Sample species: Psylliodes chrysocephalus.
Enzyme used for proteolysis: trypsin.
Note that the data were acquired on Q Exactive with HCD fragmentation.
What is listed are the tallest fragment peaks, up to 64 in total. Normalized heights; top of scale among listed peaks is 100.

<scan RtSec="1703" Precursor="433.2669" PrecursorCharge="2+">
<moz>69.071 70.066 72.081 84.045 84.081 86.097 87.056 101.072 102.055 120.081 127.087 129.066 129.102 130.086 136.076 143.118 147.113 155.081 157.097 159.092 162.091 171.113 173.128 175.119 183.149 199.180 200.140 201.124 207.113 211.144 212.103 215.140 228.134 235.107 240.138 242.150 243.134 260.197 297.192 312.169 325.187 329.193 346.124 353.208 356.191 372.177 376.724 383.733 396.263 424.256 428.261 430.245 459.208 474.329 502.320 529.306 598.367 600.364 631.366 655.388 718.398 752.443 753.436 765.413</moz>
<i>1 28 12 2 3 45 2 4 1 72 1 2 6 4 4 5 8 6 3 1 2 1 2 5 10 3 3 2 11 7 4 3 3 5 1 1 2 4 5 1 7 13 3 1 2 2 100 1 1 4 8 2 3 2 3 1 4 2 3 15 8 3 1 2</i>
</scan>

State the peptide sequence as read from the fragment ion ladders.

The precursor at m/z 433.2669, charge 2+, has a neutral mass of 864.519 Da.

Take water plus a proton (19.018) as the start and read the y series from the C-terminus:
y1 175.119: +156.101 = R
y3 329.193: +154.074 = a gap that fits G + P (order open)
y4 428.261: +99.068 = V
y6 598.367: +170.106 = a gap that fits A + V, or G + L/I (order open)
y7 655.388: +57.021 = G
y8 752.443: +97.055 = P
From the final y ion to the whole peptide (MH+): 113.08 = L/I

b ladder from the N-terminus, baseline proton = 1.007:
b2 211.144: +210.137 = a gap that fits L/I + P (order open)
b 325.187: +114.043 = tentatively N, or G + G

b 325.187 plus y 598.367 differs from the neutral mass plus two protons by 57.02 = G
b 325.187 plus y 428.261 differs from the neutral mass plus two protons by 113.09 = L/I

From these steps alone: LPGGLV<154.074>R. L is written for L/I.

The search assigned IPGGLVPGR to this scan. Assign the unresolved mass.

PG accounts for the 154.074 gap (calc. 154.074).
The peptide's calculated mass is 864.518 Da.

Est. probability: 99%
Peak annotations: {"y1 +R": 175.119, "y3 +PG": 329.193, "y4 +V": 428.261, "y6 +GL": 598.367, "y7 +G": 655.388, "y8 +P": 752.443, "y8 2+": 376.724, "b2 +IP": 211.144, "b4 +GG": 325.187, "y3-NH3": 312.169, "a2": 183.149, "a4": 297.192, "prec-H2O 2+": 424.256, "internal PG-CO": 127.087, "internal GL-CO": 143.118, "internal PG": 155.081, "internal GL": 171.113, "internal PGG": 212.103, "internal GGL": 228.134, "P immonium": 70.066, "V immonium": 72.081, "L/I immonium": 86.097}